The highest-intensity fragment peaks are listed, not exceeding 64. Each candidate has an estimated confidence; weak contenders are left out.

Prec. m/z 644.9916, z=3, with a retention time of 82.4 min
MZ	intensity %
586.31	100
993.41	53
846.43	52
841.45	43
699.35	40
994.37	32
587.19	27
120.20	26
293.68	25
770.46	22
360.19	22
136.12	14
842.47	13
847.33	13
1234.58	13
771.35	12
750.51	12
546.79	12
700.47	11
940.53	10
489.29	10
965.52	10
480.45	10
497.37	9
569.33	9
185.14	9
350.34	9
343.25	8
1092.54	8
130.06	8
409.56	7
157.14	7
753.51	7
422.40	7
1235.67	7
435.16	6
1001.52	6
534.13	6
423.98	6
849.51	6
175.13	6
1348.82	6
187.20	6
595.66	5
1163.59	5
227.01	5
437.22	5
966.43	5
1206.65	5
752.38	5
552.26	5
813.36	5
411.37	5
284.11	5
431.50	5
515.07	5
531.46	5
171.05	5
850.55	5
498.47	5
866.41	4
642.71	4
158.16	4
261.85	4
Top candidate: RYDTYFFVAALPEGQR (very strong, 99%)
PTMs: none
Elemental formula: C90H129N23O25
Mass error: -0.0 ppm
Explained intensity: 75%
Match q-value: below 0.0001
Source protein: NUDIX hydrolase (MSMEI_1017, I7FIX8)
Residues the ladder does not order: R1-D3, T4-F6, A10-L11, G14-Q15
Annotated peaks: 120.20 is immonium F; 136.12 is immonium Y; 157.14 is y1-H2O; 175.13 is y1; 293.68 is y5²⁺; 343.25 is y3-NH3; 350.34 is b5²⁺ or y6²⁺; 360.19 is y3; 435.16 is b3; 489.29 is y4; 497.37 is b7²⁺; 546.79 is b8²⁺; 569.33 is y5-NH3; 586.31 is y5; 587.19 is y5 isotope; 699.35 is y6 or b5; 752.38 is y7-H2O; 770.46 is y7; 771.35 is y7 isotope; 841.45 is y8; 842.47 is y8 isotope; 846.43 is b6; 847.33 is b6 isotope; 940.53 is y9; 965.52 is a7; 993.41 is b7; 994.37 is b7 isotope; 1092.54 is b8; 1163.59 is b9; 1234.58 is b10 or y11

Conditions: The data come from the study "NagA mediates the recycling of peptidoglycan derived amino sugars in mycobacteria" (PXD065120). Sampled organism(s): Mycolicibacterium smegmatis. The sample: material: whole cells; medium: Middlebrook 7H9; time: mid-exponential phase (OD600 0.8); genotype: wild type. Proteolysis was carried out with trypsin. These spectra were measured on Orbitrap Fusion. Fragment m/z values are accurate only to about 0.5.